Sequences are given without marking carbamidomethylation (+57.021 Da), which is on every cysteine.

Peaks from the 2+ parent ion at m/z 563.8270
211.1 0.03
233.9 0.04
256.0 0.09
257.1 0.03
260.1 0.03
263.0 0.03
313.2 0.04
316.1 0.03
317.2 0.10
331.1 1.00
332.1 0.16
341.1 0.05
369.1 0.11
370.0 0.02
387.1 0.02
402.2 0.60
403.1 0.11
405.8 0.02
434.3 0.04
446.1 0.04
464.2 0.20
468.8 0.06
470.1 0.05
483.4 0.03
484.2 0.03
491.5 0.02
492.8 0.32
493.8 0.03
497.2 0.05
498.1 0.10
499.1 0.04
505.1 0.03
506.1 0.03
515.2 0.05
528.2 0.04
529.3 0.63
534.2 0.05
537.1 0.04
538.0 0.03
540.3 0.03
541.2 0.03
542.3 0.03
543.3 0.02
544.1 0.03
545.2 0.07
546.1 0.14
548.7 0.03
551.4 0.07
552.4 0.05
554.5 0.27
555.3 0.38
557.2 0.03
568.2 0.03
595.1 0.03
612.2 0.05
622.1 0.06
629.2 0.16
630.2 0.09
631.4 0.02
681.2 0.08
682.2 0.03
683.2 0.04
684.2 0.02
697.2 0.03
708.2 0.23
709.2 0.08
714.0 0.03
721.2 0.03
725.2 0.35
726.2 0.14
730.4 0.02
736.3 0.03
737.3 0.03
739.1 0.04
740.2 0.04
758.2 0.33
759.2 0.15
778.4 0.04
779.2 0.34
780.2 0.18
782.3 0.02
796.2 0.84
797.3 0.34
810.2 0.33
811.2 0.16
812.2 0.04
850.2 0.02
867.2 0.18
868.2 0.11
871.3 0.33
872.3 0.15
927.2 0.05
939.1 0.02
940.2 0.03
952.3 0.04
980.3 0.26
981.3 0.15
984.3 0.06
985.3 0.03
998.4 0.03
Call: AAILENLAPSK
Confidence: almost certain, 99%
Alternatives: -
Chemical formula: C50H87N13O16 | Calculated monoisotopic mass: 1125.6394 Da | Intensity explained: 61% | Organism: Ceratopteris richardii
Assigned peaks: 233.9 y(2) +SK; 331.1 y(3) +P; 402.2 y(4) +A; 515.2 y(5) +L; 629.2 y(6) +N; 758.2 y(7) +E; 871.3 y(8) +L; 492.8 y(9)^2 +I; 256.0 b(3) +AAI; 369.1 b(4) +L; 498.1 b(5) +E; 725.2 b(7) +NL; 796.2 b(8) +A; 980.3 b(10) +PS; 497.2 y(5)-H2O; 740.2 y(7)-H2O; 708.2 b(7)-NH3; 779.2 b(8)-NH3; 341.1 a(4); 554.5 p-H2O^2; 370.0 b(4) M+1; 403.1 y(4) M+1; 499.1 b(5) M+1; 630.2 y(6) M+1; 709.2 b(7)-NH3 M+1; 726.2 b(7) M+1; 759.2 y(7) M+1; 780.2 b(8)-NH3 M+1; 797.3 b(8) M+1; 872.3 y(8) M+1; 981.3 b(10) M+1

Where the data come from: The sample originates from Ceratopteris richardii. Experimental condition: run type: fraction series; material: frond extract; extract: native extract, size exclusion chromatography. Proteins were subjected to digestion with trypsin. Spectrometer: Orbitrap Fusion. Fragment tolerance: 0.5 m/z.